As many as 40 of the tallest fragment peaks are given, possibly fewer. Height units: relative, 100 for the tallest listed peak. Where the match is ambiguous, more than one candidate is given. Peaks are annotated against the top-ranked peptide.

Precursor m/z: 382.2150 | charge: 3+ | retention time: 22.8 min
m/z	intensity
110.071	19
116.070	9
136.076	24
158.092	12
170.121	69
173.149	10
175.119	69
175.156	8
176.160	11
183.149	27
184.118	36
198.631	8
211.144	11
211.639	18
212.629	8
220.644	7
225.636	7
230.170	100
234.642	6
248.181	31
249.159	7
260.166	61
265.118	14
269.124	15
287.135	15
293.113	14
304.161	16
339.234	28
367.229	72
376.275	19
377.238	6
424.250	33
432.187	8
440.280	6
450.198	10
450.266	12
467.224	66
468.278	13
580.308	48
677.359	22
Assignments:
y1 +R	175.119
y2 +E	304.161
y3 +Y	467.224
y4 +L	580.308
y5 +P	677.359
b1 +(tmt)-H	367.229
b1²⁺	184.118
b2 +T	468.278
b2²⁺	234.642
y1-NH3	158.092
y2-NH3	287.135
y3-NH3	450.198
b2-H2O	450.266
b2-H2O²⁺	225.636
a1	339.234
a2	440.280
internal PL-CO	183.149
internal PL	211.144
internal YE-CO	265.118
internal YE	293.113
immonium H	110.071
immonium Y	136.076
intact tag	230.170
Peptide matches:
* (tmt)-HTPLYER: 99%
Mods: a TMT 6/10/11-plex tag on the N-terminus; Calculated mass: 1143.6239 Da; Precursor error: -0.7 ppm; Bond coverage: 6 of 6; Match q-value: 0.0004; Order not fixed by the main ion series: none

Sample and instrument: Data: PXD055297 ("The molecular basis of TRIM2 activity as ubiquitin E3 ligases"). Species listed for the study: Homo sapiens and Mus musculus. The sample: method: TMT isobaric labelling, high pH reversed-phase fractionation, nanoLC-MS/MS DDA; fraction: fraction 7. Digestion protease: trypsin. Fragmented by HCD.